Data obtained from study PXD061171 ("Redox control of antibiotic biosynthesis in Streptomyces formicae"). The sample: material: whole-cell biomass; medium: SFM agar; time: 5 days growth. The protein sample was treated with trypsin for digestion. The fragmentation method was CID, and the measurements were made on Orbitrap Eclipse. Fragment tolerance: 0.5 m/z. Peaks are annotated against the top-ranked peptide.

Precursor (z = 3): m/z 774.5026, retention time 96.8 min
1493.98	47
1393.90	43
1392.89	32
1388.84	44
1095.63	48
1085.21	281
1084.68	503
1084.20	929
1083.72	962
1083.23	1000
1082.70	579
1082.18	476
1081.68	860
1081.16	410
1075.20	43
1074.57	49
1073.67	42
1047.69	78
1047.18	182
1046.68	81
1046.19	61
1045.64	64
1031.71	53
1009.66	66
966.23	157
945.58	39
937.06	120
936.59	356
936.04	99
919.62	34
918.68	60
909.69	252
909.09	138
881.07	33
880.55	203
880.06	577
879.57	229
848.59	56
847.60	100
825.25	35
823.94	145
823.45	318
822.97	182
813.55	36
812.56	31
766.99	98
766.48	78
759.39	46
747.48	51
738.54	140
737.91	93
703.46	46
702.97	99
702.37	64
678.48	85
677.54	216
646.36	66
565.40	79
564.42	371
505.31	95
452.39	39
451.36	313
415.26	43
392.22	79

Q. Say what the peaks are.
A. 451.36 y1, 564.42 y2, 677.54 y3, 847.60 y5, 918.68 y6, 1031.71 y7, 825.25 y13^2, 909.09 y15^2, 392.22 b1, 505.31 b2, 702.37 b11^2, 737.91 b12^2, 766.48 b13^2, 823.45 b14^2, 879.57 b15^2, 936.04 b16^2, 812.56 b5-17, 452.39 y1 isotope, 565.40 y2 isotope, 678.48 y3 isotope, 848.59 y5 isotope, 919.62 y6 isotope

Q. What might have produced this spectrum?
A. [+304.2071]-SLPARPPAPVLAGLLLK[+304.2071] [99%]

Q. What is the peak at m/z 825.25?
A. m/z 825.25, ion y13^2, the last 13 residues (RPPAPVLAGLLLK), charge 2+.

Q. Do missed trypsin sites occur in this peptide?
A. Missed sites: 0.

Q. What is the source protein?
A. Beta sliding clamp (dnaN, A0ABY3WUB2), residues 20 to 36; the same sequence is also encoded elsewhere (other genes: 1).